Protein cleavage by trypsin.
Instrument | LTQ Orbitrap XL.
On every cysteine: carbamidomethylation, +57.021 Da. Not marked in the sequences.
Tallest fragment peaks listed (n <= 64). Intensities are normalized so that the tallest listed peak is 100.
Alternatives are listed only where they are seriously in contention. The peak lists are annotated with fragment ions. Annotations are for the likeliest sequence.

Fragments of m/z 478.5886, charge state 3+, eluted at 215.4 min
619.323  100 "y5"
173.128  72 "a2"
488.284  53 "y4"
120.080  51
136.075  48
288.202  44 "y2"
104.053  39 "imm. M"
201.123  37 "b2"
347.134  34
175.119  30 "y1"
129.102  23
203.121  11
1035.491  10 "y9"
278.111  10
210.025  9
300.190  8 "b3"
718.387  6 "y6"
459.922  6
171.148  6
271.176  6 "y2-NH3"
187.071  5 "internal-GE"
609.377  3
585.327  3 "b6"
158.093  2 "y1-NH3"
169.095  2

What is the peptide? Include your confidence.
SLVVGEMVMAELR, secure, 99%

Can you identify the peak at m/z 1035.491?
It is y9 at m/z 1035.491: the last 9 residues (GEMVMAELR), charge 1+.

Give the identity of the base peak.
m/z 619.323: y5, the last 5 residues (MAELR), charge 1+.

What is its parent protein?
Transcriptional repressor NrdR (nrdR, Q88QI0), residues 105 to 117.

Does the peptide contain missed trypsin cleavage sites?
Zero missed sites.